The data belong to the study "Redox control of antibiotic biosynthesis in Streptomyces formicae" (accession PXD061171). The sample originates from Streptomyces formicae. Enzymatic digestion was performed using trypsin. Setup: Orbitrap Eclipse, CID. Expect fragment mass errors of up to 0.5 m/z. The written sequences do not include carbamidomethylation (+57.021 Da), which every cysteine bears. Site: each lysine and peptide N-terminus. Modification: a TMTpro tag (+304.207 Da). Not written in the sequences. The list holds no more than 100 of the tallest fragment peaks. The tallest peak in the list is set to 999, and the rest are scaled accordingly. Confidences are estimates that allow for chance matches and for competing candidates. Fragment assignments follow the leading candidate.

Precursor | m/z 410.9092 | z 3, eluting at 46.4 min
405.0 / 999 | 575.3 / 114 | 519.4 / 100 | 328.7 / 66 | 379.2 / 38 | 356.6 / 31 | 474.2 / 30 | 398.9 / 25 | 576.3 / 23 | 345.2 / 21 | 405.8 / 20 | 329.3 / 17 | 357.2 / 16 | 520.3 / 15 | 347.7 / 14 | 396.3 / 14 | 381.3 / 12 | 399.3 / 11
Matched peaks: 345.2 = y3 | 474.2 = y4 | 575.3 = y5 | 356.6 = y6^2 | 519.4 = b2 | 328.7 = b3^2 | 379.2 = b4^2 | 405.0 = parent-H2O^3 | 520.3 = b2 13C | 576.3 = y5 13C
Putative peptide: TLHTELGR
How sure: secure
Competing matches: none in contention
Elemental formula: C47[13C]7H92N14[15N]2O16
Theoretical neutral mass: 1229.7053 Da
Error: +0.4 ppm
Matched intensity: 92%
Bond coverage: 4 of 7
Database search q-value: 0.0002
Order not shown by the fragments: T1-L2, L6-R8